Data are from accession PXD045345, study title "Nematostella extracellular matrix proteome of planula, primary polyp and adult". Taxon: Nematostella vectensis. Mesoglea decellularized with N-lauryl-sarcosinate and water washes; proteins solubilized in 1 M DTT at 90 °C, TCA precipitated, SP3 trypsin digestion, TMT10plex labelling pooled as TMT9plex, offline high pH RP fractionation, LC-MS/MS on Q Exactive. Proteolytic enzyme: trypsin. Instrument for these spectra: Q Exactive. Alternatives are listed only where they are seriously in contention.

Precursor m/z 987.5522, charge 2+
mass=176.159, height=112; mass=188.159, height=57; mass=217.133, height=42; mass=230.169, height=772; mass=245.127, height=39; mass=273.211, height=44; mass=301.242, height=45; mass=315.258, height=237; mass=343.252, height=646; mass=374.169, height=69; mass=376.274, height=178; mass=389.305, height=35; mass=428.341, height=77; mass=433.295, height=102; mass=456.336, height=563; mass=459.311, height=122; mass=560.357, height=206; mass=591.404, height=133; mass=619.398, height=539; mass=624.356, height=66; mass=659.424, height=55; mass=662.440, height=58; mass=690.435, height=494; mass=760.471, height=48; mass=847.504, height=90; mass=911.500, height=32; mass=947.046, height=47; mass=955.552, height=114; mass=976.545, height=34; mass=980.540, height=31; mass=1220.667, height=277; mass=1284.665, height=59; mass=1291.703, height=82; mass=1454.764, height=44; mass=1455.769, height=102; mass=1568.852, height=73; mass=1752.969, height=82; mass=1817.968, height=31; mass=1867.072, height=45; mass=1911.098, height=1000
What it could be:
1. [TMT6plex]-LLYAPFESTVTM[Oxidation]K[TMT6plex] (confidence 0.99)
Molecular formula: C86[13C]8H150N16[15N]2O25S
Monoisotopic mass: 1973.0949 Da
Precursor error: -2.6 ppm
Intensity explained: 74%
Cleavages seen: 7 of 12
Precursor neutral mass: 1973.090 Da
Order taken from the database: P5-E7, S8-V10, T11-M12
Peak labels:
internal-PF-28	217.133
cleaved tag	230.169
internal-PF	245.127
a1	315.258
b1	343.252
internal-PFE	374.169
y1	376.274
a2	428.341
b2	456.336
y2-64	459.311
y3-64	560.357
a3	591.404
b3	619.398
y3	624.356
y4-64	659.424
a4	662.440
b4	690.435
y5-64	760.471
y6-64	847.504
y6	911.500
prec-64(2+)	955.552
y7-64	976.545
y9-64	1220.667
y9	1284.665
y10-64	1291.703
y11-64	1454.764